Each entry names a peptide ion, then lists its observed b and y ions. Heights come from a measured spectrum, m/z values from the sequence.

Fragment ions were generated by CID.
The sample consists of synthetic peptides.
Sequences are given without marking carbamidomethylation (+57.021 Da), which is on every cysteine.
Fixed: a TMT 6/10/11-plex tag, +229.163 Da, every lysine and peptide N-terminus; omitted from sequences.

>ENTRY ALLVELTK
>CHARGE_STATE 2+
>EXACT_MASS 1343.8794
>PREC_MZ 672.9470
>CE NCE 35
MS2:
301.207: 57 <b1>
376.276: 48 <y1>
409.763: 1 <y5++>
414.291: 64 <b2>
466.305: 2 <y6++>
477.323: 46 <y2>
522.847: 5 <y7++>
527.375: 100 <b3>
590.407: 63 <y3>
626.444: 68 <b4>
719.450: 91 <y4>
755.486: 65 <b5>
818.518: 99 <y5>
868.570: 34 <b6>
931.603: 67 <y6>
969.618: 18 <b7>
1044.687: 60 <y7>

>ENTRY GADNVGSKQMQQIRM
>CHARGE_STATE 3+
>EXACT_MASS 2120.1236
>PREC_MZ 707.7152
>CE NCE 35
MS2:
287.192: 2 <b1>
358.229: 3 <b2>
419.243: 2 <y3>
473.256: 36 <b3>
547.302: 3 <y4>
587.299: 14 <b4>
594.343: 10 <b8++>
646.362: 5 <y8++>
658.372: 81 <b9++>
675.361: 69 <y5>
686.367: 100 <b5>
689.878: 9 <y9++>
718.389: 7 <y10++>
723.892: 12 <b10++>
743.389: 3 <b6>
767.923: 5 <y11++>
787.922: 24 <b11++>
806.401: 7 <y6>
824.945: 86 <y12++>
830.421: 3 <b7>
851.951: 16 <b12++>
882.458: 5 <y13++>
908.493: 14 <b13++>
917.977: 14 <y14++>
934.460: 5 <y7>

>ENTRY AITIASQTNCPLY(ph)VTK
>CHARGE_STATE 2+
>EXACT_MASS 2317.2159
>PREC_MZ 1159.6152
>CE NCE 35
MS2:
376.276: 47 <y1>
414.291: 33 <b2>
477.323: 37 <y2>
515.339: 55 <b3>
576.392: 27 <y3>
628.423: 57 <b4>
652.320: 3 <y8++>
699.460: 76 <b5>
702.843: 6 <y9++>
766.873: 2 <y10++>
786.492: 32 <b6>
810.389: 13 <y11++>
819.422: 28 <y4>
845.907: 1 <y12++>
902.449: 4 <y13++>
914.551: 36 <b7>
932.506: 15 <y5>
1009.515: 6 <y15++>
1015.599: 42 <b8>
1029.558: 100 <y6>
1129.641: 84 <b9>
1189.589: 19 <y7>
1289.672: 42 <b10>
1303.632: 38 <y8>
1386.725: 15 <b11>
1404.680: 55 <y9>
1499.809: 25 <b12>
1619.770: 47 <y11>
1690.807: 43 <y12>
1742.839: 20 <b13>
1803.891: 6 <y13>
1841.907: 18 <b14>
1904.939: 14 <y14>
1942.955: 15 <b15>

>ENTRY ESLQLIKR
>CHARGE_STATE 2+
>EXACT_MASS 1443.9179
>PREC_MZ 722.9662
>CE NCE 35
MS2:
359.213: 23 <b1>
443.805: 4 <y5++>
446.245: 17 <b2>
500.347: 2 <y6++>
532.377: 17 <y2>
543.863: 100 <y7++>
559.329: 20 <b3>
635.910: 42 <b7++>
645.461: 91 <y3>
687.387: 31 <b4>
758.545: 17 <y4>
800.472: 26 <b5>
886.604: 19 <y5>
913.556: 21 <b6>
999.688: 15 <y6>
1086.720: 39 <y7>
1270.813: 40 <b7>

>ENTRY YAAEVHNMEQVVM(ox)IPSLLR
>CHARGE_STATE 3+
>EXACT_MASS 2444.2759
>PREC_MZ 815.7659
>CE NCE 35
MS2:
288.203: 3 <y2>
393.234: 4 <b1>
401.287: 1 <y3>
450.742: 20 <b6++>
464.271: 5 <b2>
488.319: 8 <y4>
507.764: 28 <b7++>
522.318: 4 <y9++>
535.308: 5 <b3>
573.284: 24 <b8++>
585.372: 65 <y5>
586.347: 24 <y10++>
637.805: 33 <b9++>
664.350: 35 <b4>
698.456: 23 <y6>
701.835: 98 <b10++>
716.389: 5 <y12++>
751.369: 100 <b11++>
763.419: 34 <b5>
773.410: 7 <y13++>
800.903: 45 <b12++>
841.939: 13 <y14++>
845.491: 27 <y7>
874.421: 73 <b13++>
891.474: 28 <y15++>
900.478: 14 <b6>
930.963: 42 <b14++>
944.560: 49 <y8>
955.995: 3 <y16++>
979.489: 13 <b15++>
1014.521: 6 <b7>
1023.005: 3 <b16++>
1027.032: 9 <y18++>
1043.628: 26 <y9>
1079.547: 5 <b17++>
1136.089: 11 <b18++>
1145.561: 16 <b8>
1171.687: 16 <y10>
1274.604: 2 <b9>
1300.729: 12 <y11>
1402.662: 2 <b10>
1431.770: 6 <y12>
1545.813: 5 <y13>

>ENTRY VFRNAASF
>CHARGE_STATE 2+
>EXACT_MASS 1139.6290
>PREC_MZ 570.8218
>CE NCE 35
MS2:
166.086: 5 <y1>
253.118: 21 <y2>
324.155: 2 <y3>
329.239: 23 <b1>
373.729: 33 <b4++>
395.193: 24 <y4>
409.248: 31 <b5++>
444.766: 57 <b6++>
476.307: 17 <b2>
488.282: 100 <b7++>
509.235: 2 <y5>
632.408: 8 <b3>
665.337: 9 <y6>
746.451: 4 <b4>
812.405: 44 <y7>
817.488: 7 <b5>
888.525: 21 <b6>
975.557: 6 <b7>

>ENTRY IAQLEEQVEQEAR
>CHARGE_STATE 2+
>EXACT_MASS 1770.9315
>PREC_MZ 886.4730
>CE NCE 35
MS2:
343.254: 37 <b1>
375.199: 4 <y3>
414.291: 32 <b2>
503.257: 36 <y4>
542.350: 56 <b3>
615.802: 3 <y10++>
632.300: 18 <y5>
655.434: 37 <b4>
731.368: 16 <y6>
784.477: 60 <b5>
859.427: 33 <y7>
913.519: 37 <b6>
988.469: 46 <y8>
1041.578: 38 <b7>
1117.512: 51 <y9>
1140.646: 38 <b8>
1230.596: 44 <y10>
1269.689: 43 <b9>
1358.655: 25 <y11>
1397.747: 12 <b10>
1429.692: 100 <y12>
1526.790: 32 <b11>
1597.827: 16 <b12>

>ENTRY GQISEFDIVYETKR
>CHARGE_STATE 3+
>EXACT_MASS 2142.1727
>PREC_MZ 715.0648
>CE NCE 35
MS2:
287.192: 3 <b1>
317.216: 7 <y3++>
381.737: 1 <y4++>
415.250: 10 <b2>
463.269: 7 <y5++>
512.803: 4 <y6++>
528.334: 11 <b3>
532.377: 2 <y2>
569.345: 100 <y7++>
615.366: 9 <b4>
626.859: 6 <y8++>
633.424: 7 <y3>
700.393: 38 <y9++>
744.409: 22 <b5>
762.467: 8 <y4>
764.914: 4 <y10++>
808.430: 15 <y11++>
864.972: 4 <y12++>
891.477: 5 <b6>
925.530: 17 <y5>
929.001: 4 <y13++>
985.038: 25 <b13++>
1006.504: 50 <b7>
1024.599: 8 <y6>
1119.588: 9 <b8>
1137.683: 3 <y7>
1218.657: 7 <b9>
1252.710: 2 <y8>
1381.720: 2 <b10>
1399.778: 1 <y9>
1510.763: 2 <b11>

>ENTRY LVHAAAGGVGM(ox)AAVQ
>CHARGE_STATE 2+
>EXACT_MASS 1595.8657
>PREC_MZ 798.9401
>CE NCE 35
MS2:
442.323: 2 <b2>
453.772: 2 <b8++>
503.306: 3 <b9++>
531.817: 5 <b10++>
579.382: 3 <b3>
592.276: 2 <y6>
605.334: 15 <b11++>
640.853: 43 <b12++>
650.419: 4 <b4>
676.371: 100 <b13++>
721.456: 10 <b5>
725.906: 96 <b14++>
748.366: 1 <y8>
792.493: 1 <b6>
849.514: 3 <b7>
876.424: 1 <y10>
906.536: 2 <b8>
947.461: 1 <y11>
1005.604: 12 <b9>
1062.626: 2 <b10>
1155.557: 1 <y13>
1209.661: 2 <b11>

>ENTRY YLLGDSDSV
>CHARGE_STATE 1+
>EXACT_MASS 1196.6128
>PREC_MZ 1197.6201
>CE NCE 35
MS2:
393.234: 11 <b1>
506.318: 22 <b2>
619.402: 24 <b3>
676.423: 8 <b4>
692.310: 1 <y7>
791.450: 94 <b5>
805.394: 4 <y8>
878.482: 10 <b6>
993.509: 100 <b7>
1080.541: 22 <b8>

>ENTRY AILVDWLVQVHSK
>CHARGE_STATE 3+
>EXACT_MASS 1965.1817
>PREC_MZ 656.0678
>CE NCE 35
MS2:
300.687: 2 <y3++>
301.207: 20 <b1>
350.221: 6 <y4++>
376.276: 21 <y1>
414.291: 9 <b2>
463.308: 75 <y2>
527.375: 10 <b3>
600.367: 100 <y3>
613.366: 38 <y8++>
626.444: 15 <b4>
699.435: 33 <y4>
720.414: 2 <y10++>
741.471: 63 <b5>
752.448: 15 <b11++>
776.956: 2 <y11++>
795.964: 9 <b12++>
827.494: 24 <y5>
833.498: 4 <y12++>
926.562: 12 <y6>
927.550: 46 <b6>
1039.646: 3 <y7>
1040.634: 29 <b7>
1139.703: 18 <b8>
1267.761: 8 <b9>
1366.830: 9 <b10>

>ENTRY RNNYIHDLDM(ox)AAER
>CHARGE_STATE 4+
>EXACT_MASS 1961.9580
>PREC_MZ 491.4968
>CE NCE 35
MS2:
175.119: 3 <y1>
297.139: 3 <y5++>
304.162: 4 <y2>
343.193: 8 <b6+++>
354.653: 3 <y6++>
358.494: 2 <y9+++>
375.199: 17 <y3>
381.535: 63 <b7+++>
389.214: 2 <b4++>
419.230: 24 <b8+++>
446.236: 33 <y4>
457.572: 100 <b9+++>
468.708: 2 <y8++>
500.314: 2 <b2>
506.584: 44 <b10+++>
514.285: 22 <b6++>
530.263: 18 <b11+++>
537.238: 1 <y9++>
553.942: 4 <b12+++>
571.799: 36 <b7++>
593.271: 18 <y5>
593.780: 6 <y10++>
596.956: 6 <b13+++>
628.341: 14 <b8++>
685.854: 23 <b9++>
708.298: 19 <y6>
759.372: 3 <b10++>
821.382: 3 <y7>

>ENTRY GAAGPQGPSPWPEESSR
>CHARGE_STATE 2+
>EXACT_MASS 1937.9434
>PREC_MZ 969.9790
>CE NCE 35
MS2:
287.192: 7 <b1>
349.183: 15 <y3>
358.229: 30 <b2>
429.266: 36 <b3>
478.226: 31 <y4>
486.287: 40 <b4>
494.230: 2 <y8++>
583.340: 3 <b5>
607.268: 4 <y5>
704.321: 100 <y6>
711.399: 60 <b6>
727.339: 5 <y13++>
755.850: 5 <y14++>
768.420: 43 <b7>
791.368: 4 <y15++>
865.473: 4 <b8>
890.400: 8 <y7>
952.505: 60 <b9>
987.453: 56 <y8>
1049.558: 2 <b10>
1074.485: 9 <y9>
1171.538: 54 <y10>
1228.559: 71 <y11>
1235.637: 89 <b11>
1332.690: 1 <b12>
1356.618: 3 <y12>
1453.671: 45 <y13>
1461.732: 27 <b13>
1510.692: 53 <y14>
1581.729: 26 <y15>
1590.775: 20 <b14>
1652.766: 9 <y16>
1677.807: 2 <b15>
1764.839: 9 <b16>